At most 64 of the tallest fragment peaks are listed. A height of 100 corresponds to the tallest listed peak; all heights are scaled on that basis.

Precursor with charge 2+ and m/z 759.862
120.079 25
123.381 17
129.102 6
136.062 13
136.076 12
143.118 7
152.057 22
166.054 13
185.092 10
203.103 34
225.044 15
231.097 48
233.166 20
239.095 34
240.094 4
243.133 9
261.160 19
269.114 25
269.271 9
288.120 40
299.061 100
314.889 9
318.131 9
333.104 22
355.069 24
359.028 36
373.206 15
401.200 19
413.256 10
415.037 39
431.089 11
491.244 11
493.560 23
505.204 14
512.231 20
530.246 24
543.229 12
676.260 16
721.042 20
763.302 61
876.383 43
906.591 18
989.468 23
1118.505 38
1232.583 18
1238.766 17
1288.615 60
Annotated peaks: y7+ 763.302, y12+ 1288.615, b2+ 231.097, y8+ 876.383, b3+ 288.120, y10+ 1118.505, a2+ 203.103, imm F 120.079, b5+ 530.246, y9+ 989.468, b5-H2O+ 512.231, b4+ 401.200, a4+ 373.206, y4+ 505.204, int. LE 243.133
ID: TEGLEILSGNHFSD (very high)
Intensity explained: 43%; Backbone bonds with an ion: 7 of 13; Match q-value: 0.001; Protein's organism: Homo sapiens; Neutral mass: 1517.709 Da; Residues whose order the peaks leave open: T1-E2, S8-N10, H11-D14

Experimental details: Origin (species): Homo sapiens. Recorded for this sample: strain: C1R.B*35:01; material: B-lymphoblastoid cells; genotype: transfected with HLA-B*35:01; treatment: uninfected; extract: HLA class I peptides immunopurified with W6/32 antibody; fraction: pool 4. There was no protease digestion in this experiment. Acquisition instrument: Q Exactive.